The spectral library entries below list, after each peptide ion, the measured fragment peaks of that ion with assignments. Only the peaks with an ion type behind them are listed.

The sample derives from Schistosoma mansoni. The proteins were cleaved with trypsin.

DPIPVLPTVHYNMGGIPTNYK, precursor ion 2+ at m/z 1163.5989
169.133 [0.271] PV-CO internal, 183.149 [0.092] PI-CO internal, 185.092 [0.159] a2, 197.128 [0.475] PV internal, 211.144 [0.086] PI internal
213.087 [0.292] b2, 295.141 [0.077] PTN-H2O internal, 298.176 [0.086] a3, 308.161 [0.118] b3-H2O, 310.176 [0.143] y2
310.212 [0.314] IPV internal, 313.150 [0.164] PTN internal, 326.171 [0.242] b3, 407.194 [0.080] y3-NH3, 423.223 [0.164] b4
424.220 [0.098] y3, 435.235 [0.112] PTVH internal, 476.213 [0.072] PTNY internal, 522.293 [0.119] b5, 525.269 [0.072] y4
598.300 [0.119] PTVHY internal, 604.309 [0.110] y5-H2O, 605.295 [0.137] y5-NH3, 607.382 [0.076] PVLPTV internal, 622.318 [1.000] y5
712.346 [0.094] PTVHYN internal, 849.446 [0.113] y8, 980.481 [0.093] y9, 1094.529 [0.125] y10, 1257.592 [0.182] y11
1394.651 [0.288] y12, 1674.807 [0.110] y15-NH3, 1691.824 [0.997] y15, 1804.910 [0.110] y16
Match confidence: 99%

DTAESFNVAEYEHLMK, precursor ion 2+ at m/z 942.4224
130.086 [0.156] y1-NH3, 136.076 [0.216] immonium Y, 147.113 [0.228] y1, 173.092 [0.158] TA internal, 189.087 [0.191] a2
199.071 [0.897] b2-H2O, 201.087 [0.351] AE internal, 217.081 [0.356] b2, 223.155 [0.125] HL-CO internal, 251.149 [0.348] HL internal
262.117 [0.117] FN internal, 267.109 [0.153] EH internal, 270.108 [0.900] b3-H2O, 278.153 [0.146] y2, 288.119 [0.364] b3
349.150 [0.119] SFN internal, 380.192 [0.194] EHL internal, 391.237 [0.142] y3, 417.160 [0.167] b4, 486.185 [0.204] b5-H2O
528.297 [0.581] y4, 543.256 [0.178] YEHL internal, 657.344 [0.203] y5, 820.403 [0.380] y6, 949.448 [0.196] y7
1020.483 [1.000] y8, 1119.557 [0.176] y9, 1233.599 [0.191] y10, 1467.709 [0.250] y12
Match confidence: 90%